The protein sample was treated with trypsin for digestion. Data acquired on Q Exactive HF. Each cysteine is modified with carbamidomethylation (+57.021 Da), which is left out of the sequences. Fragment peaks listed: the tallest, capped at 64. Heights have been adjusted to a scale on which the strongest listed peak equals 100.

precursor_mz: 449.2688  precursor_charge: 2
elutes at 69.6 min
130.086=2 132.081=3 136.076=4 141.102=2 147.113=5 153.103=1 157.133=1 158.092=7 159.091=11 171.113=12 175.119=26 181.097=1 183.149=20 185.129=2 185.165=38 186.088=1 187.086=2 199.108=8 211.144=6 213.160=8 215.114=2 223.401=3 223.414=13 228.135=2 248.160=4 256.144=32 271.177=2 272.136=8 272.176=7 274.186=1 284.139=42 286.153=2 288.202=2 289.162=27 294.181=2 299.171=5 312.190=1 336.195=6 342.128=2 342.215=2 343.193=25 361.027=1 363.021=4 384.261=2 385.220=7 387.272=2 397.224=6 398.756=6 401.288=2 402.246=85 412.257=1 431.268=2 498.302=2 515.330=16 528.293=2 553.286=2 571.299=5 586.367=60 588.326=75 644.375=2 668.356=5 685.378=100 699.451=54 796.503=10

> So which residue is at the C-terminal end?
R (arginine).

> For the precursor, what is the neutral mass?
The calculation (m/z − 1.00728) × 2 returns 896.523 Da.

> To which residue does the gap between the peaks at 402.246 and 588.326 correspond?
Peak-to-peak difference 186.080; matches tryptophan (W), residue mass 186.079.

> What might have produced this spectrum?
IVPWIGGR [near certain, 98%]

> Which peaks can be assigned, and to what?
175.12 y1 +R | 289.16 y3 +GG | 402.25 y4 +I | 588.33 y5 +W | 685.38 y6 +P | 343.19 y6²⁺ | 213.16 b2 +IV | 158.09 y1-NH3 | 215.11 y2-NH3 | 272.14 y3-NH3 | 385.22 y4-NH3 | 571.30 y5-NH3 | 286.15 y5-NH3²⁺ | 668.36 y6-NH3 | 185.17 a2 | 171.11 internal IG | 228.14 internal IGG | 256.14 internal PW-CO | 284.14 internal PW | 397.22 internal PWI | 159.09 immonium W

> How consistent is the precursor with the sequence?
That is an error of -0.2 ppm, since the calculated m/z is 449.2689.

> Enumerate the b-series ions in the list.
b2.

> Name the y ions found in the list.
y1, y3, y4, y5 and y6.